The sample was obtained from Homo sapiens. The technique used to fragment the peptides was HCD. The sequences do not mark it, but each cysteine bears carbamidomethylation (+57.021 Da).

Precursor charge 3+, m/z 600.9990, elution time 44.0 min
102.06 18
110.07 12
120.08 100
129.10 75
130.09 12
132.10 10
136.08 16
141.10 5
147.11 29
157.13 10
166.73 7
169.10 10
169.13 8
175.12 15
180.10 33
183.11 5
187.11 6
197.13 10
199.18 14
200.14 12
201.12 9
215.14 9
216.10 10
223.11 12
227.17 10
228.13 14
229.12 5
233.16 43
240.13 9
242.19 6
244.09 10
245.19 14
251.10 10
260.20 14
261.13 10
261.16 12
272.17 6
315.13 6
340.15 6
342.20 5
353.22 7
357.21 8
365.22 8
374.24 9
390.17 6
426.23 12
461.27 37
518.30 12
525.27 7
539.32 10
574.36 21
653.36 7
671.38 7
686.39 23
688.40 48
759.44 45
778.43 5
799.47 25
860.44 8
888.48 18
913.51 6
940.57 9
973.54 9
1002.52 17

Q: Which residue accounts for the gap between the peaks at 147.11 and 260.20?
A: The two peaks differ by 113.09; this matches leucine or isoleucine (L/I), residue mass 113.08.

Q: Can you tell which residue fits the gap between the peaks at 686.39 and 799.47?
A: The two peaks differ by 113.08; this matches leucine or isoleucine (L/I), residue mass 113.08.

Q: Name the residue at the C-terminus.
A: Residue: lysine (K).

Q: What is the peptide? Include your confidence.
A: FLKEPALNEANLSNLK
Chance of being right: 0.99
Not ruled out: none in contention

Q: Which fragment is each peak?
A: imm. F (120.08) | y(1)-H2O (129.10) | y(6) (688.40) | y(7) (759.44) | a(2) (233.16) | y(4) (461.27) | y(1) (147.11) | b(7) (799.47) | b(6) (686.39) | y(5) (574.36) | y(8) (888.48) | imm. E (102.06) | y(9) (1002.52) | y(2) (260.20) | internal LN (228.13) | b(4) (518.30) | internal KEPA (426.23) | internal LN-CO (200.14) | b(2) (261.16) | y(1)-NH3 (130.09) | internal NE (244.09) | internal NE-CO (216.10) | internal PA (169.10) | y(3) (374.24) | internal LS (201.12) | y(3)-NH3 (357.21) | internal PALNE (525.27) | y(6)-NH3 (671.38) | y(2)-H2O (242.19) | internal NEA (315.13) | b(8) (913.51) | internal LS-H2O (183.11) | internal PA-CO (141.10)

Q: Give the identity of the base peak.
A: m/z: 120.08 | Ion: imm. F | Description: the immonium ion of phenylalanine

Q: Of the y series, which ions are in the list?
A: y1, y2, y3, y4, y5, y6, y7, y8 and y9.